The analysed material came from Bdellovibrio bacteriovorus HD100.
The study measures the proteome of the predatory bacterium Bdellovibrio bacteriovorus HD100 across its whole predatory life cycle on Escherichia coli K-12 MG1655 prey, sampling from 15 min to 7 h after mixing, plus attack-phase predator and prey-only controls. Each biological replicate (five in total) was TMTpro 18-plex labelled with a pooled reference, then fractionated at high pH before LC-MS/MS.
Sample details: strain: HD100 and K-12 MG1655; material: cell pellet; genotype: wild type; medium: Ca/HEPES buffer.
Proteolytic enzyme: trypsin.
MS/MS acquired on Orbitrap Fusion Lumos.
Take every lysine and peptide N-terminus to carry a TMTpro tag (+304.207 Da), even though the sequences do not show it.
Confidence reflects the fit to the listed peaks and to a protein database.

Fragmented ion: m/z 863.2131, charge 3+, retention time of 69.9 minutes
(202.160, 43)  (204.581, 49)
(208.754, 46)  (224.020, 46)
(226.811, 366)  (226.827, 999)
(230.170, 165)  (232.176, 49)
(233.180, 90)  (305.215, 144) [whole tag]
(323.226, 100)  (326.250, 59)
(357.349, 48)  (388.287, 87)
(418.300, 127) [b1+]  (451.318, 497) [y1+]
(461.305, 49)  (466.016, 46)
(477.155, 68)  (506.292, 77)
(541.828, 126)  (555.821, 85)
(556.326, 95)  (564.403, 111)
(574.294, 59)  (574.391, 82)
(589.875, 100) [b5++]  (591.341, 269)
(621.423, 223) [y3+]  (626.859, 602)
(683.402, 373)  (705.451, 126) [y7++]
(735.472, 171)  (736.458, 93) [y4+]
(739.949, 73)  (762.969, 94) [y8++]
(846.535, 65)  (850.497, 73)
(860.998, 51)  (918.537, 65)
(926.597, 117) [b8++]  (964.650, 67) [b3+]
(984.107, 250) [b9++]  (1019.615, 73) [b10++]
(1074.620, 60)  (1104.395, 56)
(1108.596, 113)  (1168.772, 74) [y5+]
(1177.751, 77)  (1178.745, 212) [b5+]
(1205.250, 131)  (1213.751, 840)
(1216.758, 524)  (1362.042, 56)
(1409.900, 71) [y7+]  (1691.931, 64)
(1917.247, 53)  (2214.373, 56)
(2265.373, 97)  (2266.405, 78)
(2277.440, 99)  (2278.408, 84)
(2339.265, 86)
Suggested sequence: LNKVDQLKDAVK [high]
Calculated monoisotopic mass: 2586.6215 Da | Mass error: -1.6 ppm | Intensity explained: 24% | Bond coverage: 9 of 11 | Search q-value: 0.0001 | Protein: S-adenosylmethionine synthase (metK, Q6MPK2) | Protein's organism: Bdellovibrio bacteriovorus | Order not shown by the fragments: N2-K3, Q6-L7